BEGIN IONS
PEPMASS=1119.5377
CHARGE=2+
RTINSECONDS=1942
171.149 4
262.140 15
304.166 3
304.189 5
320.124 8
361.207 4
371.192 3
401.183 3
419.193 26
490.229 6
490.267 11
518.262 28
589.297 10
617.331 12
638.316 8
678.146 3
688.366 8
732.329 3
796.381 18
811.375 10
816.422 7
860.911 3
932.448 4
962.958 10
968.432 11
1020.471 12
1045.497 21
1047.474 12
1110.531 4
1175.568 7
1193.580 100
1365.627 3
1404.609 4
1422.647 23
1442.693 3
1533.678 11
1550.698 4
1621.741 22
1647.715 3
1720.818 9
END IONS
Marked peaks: [(1193.580, "y12"), (518.262, "b5"), (419.193, "VDGF internal"), (1422.647, "y15"), (1621.741, "y17"), (1045.497, "b11"), (796.381, "y8"), (262.140, "y2"), (1020.471, "y21^2+"), (617.331, "b6"), (490.267, "a5"), (968.432, "y10"), (1533.678, "y16-NH3"), (962.958, "y20^2+"), (811.375, "y17^2+"), (1720.818, "y18"), (688.366, "b7"), (638.316, "y6"), (320.124, "DGF internal"), (816.422, "b8"), (1175.568, "y12-H2O"), (361.207, "y3"), (1110.531, "precursor-H2O^2+"), (171.149, "a2"), (1550.698, "y16"), (1442.693, "b15"), (371.192, "b4"), (1365.627, "y14"), (304.166, "GFV internal"), (860.911, "y18^2+")]
Candidate sequences:
#1 VVDGFVAQGGDPKGDGTGGYVDK - 99%
Modifications: none | Chemical formula: C97H148N26O35 | Explained intensity: 89% | Cleavages seen: 14 of 22 | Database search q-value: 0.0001 | Residues the ladder does not order: G10-D11, P12-K13, G14-D15, G16-T17, G18-Y20, D22-K23

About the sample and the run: Derived from Synechocystis sp. PCC 6803 substr. GT-I. The sample: strain: PCC 6803 substrain GT-I; material: cells; medium: BG-11; setting: turbidostat photobioreactor, artificial day-night light regime, 7% CO2. Enzyme used for proteolysis: trypsin. Spectra were acquired by HCD fragmentation; the instrument was Q Exactive HF.